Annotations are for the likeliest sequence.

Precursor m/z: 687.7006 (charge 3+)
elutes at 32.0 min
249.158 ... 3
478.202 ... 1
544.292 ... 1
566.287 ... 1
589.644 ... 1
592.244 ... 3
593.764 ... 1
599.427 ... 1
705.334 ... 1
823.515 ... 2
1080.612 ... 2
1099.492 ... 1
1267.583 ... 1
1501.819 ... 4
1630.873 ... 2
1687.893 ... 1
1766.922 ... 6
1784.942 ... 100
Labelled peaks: [(599.427, "y5"), (823.515, "y7 +HS"), (1080.612, "y9 +QE"), (1501.819, "y13"), (1630.873, "y14 +E"), (1687.893, "y15 +G"), (1784.942, "y16 +P"), (1766.922, "y16-H2O"), (249.158, "a2"), (478.202, "int PGEGH"), (592.244, "int PGEGHN")]
Suggested sequence: YIPGEGHNLQEHSVVLIR
Probability: 90%
Other contenders: -
Modified residues: none
Molecular formula: C92H145N27O27
Calculated mass: 2060.0803 Da
Precursor error: -0.2 ppm
Bond coverage: 7 of 17
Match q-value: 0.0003
From protein: Small ribosomal subunit protein uS12 (rpsL, B8H416)
Location: 66-83
Protein's organism: Caulobacter vibrioides

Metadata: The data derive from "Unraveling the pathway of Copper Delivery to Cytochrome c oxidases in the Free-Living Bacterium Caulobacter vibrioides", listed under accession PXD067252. The sample was obtained from Caulobacter vibrioides NA1000. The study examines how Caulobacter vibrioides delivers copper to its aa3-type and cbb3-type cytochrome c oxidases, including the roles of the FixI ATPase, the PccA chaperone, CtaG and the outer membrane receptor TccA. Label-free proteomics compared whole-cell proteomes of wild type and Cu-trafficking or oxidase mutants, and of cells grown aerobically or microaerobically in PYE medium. The sample: strain: NA1000; material: whole cells. Proteins were cut into peptides with trypsin. Spectrometer: timsTOF Pro.